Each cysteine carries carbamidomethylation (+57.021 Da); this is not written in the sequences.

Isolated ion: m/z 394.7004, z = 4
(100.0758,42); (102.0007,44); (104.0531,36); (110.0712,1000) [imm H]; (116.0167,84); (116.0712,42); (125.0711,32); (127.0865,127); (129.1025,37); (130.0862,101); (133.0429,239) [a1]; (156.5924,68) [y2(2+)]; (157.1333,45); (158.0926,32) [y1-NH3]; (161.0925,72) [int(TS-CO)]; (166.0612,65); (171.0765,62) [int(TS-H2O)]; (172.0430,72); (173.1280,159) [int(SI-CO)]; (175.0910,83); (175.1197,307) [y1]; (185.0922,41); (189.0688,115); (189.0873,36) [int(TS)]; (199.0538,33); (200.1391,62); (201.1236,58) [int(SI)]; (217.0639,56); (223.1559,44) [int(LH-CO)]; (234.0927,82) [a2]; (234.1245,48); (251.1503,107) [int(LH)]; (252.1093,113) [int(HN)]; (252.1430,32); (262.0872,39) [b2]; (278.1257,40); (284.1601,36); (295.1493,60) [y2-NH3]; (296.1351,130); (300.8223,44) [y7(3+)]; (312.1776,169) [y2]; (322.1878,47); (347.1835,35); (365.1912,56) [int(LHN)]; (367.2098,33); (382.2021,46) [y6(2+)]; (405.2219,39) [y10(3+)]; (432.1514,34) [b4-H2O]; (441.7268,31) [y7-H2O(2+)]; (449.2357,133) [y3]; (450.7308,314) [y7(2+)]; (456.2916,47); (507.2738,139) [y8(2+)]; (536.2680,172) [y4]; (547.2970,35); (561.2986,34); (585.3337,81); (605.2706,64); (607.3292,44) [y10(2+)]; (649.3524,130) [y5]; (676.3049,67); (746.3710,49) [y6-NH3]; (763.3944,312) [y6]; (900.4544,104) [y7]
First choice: CTTSILHNLSHHR (prob. 99%)
Precursor error: -0.7 ppm; Bond coverage: 10 of 12; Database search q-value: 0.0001; Order not fixed by the main ion series: C1-T2, S4-I5

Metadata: The proteins were cleaved with trypsin. Data were collected with HCD fragmentation on Orbitrap Exploris 240.